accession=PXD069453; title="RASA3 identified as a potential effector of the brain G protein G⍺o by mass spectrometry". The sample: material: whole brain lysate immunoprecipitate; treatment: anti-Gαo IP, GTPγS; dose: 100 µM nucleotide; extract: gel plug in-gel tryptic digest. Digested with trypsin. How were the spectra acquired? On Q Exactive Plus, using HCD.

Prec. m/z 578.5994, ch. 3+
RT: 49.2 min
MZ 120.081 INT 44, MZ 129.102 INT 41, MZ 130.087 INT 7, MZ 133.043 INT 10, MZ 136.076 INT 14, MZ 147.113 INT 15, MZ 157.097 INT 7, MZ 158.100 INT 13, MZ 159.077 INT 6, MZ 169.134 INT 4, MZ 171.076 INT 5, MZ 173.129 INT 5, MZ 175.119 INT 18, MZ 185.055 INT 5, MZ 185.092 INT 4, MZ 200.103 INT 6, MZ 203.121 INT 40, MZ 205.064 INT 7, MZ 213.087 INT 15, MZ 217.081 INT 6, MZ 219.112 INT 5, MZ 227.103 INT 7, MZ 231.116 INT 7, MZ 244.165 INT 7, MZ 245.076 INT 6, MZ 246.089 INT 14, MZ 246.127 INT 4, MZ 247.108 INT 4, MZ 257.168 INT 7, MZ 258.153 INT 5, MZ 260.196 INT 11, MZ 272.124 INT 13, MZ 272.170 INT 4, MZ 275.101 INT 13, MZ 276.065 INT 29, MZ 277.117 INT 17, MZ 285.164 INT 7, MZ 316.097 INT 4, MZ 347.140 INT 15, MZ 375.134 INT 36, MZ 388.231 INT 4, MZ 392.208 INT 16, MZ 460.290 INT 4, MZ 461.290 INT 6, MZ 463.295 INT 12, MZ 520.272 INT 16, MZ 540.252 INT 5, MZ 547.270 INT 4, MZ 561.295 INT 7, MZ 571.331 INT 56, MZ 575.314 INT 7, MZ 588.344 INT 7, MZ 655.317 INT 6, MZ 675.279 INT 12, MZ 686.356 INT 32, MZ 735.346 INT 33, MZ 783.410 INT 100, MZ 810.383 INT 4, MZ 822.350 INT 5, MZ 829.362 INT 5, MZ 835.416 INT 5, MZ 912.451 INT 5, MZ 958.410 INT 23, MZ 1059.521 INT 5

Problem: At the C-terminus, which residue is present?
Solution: Lysine, written K.

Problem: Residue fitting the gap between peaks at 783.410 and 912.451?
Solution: Difference 129.041, in line with glutamate (E) (residue mass 129.043).

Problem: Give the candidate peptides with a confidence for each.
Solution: VGDAQGM[+15.9949]FEPDGGGRPK
Posterior probability: 99%

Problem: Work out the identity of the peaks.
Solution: 120.08 (imm. F), 129.10 (a2), 130.09 (y1-NH3), 147.11 (y1), 157.10 (b2), 185.09 (int PD-CO), 200.10 (int AQ), 205.06 (int GM[+15.9949]), 213.09 (int PD), 227.10 (int EP), 244.17 (y2), 272.12 (b3), 277.12 (int FE), 392.21 (y8^2), 540.25 (int PDGGGR), 571.33 (y6), 675.28 (b7), 686.36 (y7), 783.41 (y8), 822.35 (b8), 912.45 (y9), 1059.52 (y10)

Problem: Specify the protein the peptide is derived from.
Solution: Sodium/calcium exchanger 2 (Slc8a2, Q8K596), residues 487 to 503; the same sequence is also encoded elsewhere (other genes: 1).

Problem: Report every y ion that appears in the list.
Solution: y1, y2, y6, y7, y8, y9 and y10.